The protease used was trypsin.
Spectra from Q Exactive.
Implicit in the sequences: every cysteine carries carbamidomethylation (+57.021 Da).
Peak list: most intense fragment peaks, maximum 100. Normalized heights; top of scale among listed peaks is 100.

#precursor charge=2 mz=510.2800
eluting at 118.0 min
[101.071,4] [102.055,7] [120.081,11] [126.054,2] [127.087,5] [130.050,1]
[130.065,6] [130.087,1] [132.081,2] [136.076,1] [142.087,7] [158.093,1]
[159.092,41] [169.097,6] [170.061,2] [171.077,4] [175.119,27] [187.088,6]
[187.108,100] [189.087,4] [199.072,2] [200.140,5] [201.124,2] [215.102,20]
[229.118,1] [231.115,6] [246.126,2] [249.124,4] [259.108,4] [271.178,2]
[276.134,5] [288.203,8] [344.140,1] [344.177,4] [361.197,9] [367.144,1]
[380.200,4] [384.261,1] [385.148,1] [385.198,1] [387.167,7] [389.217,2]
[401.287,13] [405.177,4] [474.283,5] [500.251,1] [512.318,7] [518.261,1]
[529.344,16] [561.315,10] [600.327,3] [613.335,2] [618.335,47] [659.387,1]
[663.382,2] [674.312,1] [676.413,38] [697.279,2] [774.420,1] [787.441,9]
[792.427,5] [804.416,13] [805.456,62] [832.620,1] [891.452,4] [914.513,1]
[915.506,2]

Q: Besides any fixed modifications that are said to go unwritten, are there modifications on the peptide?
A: None to report.

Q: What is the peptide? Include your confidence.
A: DVEFQLIR (99%)

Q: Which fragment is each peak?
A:
ion	m/z
Q immonium	101.07
E immonium	102.06
F immonium	120.08
y1-NH3	158.09
y1	175.12
a2	187.11
internal VE-CO	201.12
b2	215.10
internal VE	229.12
y2-NH3	271.18
internal FQ	276.13
y2	288.20
b3	344.14
y3-NH3	384.26
internal EFQ-H2O	387.17
internal FQL	389.22
y3	401.29
internal EFQ	405.18
y4-NH3	512.32
internal EFQL	518.26
y4	529.34
y5-NH3	659.39
y5	676.41
y6-H2O	787.44
y6	805.46

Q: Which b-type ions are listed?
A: b2 and b3.

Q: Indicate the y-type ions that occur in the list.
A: y1, y2, y3, y4, y5 and y6.